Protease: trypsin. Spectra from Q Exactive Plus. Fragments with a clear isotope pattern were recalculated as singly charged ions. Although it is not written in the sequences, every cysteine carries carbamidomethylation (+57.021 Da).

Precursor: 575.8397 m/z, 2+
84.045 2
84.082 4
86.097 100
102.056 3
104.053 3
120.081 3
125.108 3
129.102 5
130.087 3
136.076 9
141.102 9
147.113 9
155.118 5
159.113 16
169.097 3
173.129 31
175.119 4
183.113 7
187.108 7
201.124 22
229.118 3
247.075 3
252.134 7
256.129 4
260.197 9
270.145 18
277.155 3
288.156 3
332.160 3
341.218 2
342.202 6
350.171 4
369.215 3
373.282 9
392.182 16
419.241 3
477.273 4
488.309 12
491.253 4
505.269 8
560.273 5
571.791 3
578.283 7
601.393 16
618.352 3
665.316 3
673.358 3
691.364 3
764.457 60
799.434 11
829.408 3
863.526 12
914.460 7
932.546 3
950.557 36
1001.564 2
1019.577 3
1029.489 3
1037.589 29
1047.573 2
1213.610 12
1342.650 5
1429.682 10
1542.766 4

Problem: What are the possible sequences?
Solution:
1) LSSVYLDILK - 99%

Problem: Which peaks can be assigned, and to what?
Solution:
- 86.097: Imm-L/I
- 764.457: y6
- 950.557: y8
- 173.129: a2
- 1037.589: y9
- 201.124: b2
- 270.145: b3-H2O
- 392.182: internal-YLD
- 601.393: y5
- 159.113: internal-SV-CO
- 488.309: y4
- 863.526: y7
- 373.282: y3
- 147.113: y1
- 260.197: y2
- 136.076: Imm-Y
- 505.269: internal-YLDI
- 183.113: b2-H2O
- 187.108: internal-SV
- 342.202: internal-LDI
- 129.102: y1-H2O
- 491.253: internal-VYLD
- 350.171: internal-SVY
- 84.082: Imm-K-NH3
- 169.097: internal-SV-H2O
- 229.118: internal-LD
- 369.215: b4-H2O
- 932.546: y8-H2O
- 332.160: internal-SVY-H2O
- 1019.577: y9-H2O
- 130.087: y1-NH3
- 277.155: internal-YL
- 288.156: b3

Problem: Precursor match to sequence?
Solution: From the calculated m/z, 575.8395, an error of +0.3 ppm follows.

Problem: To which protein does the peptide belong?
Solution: Cytosol non-specific dipeptidase (WP5S18C02_10140, A0A6S5JR56), residues 279 to 288 (other genes whose proteins hold it: 7).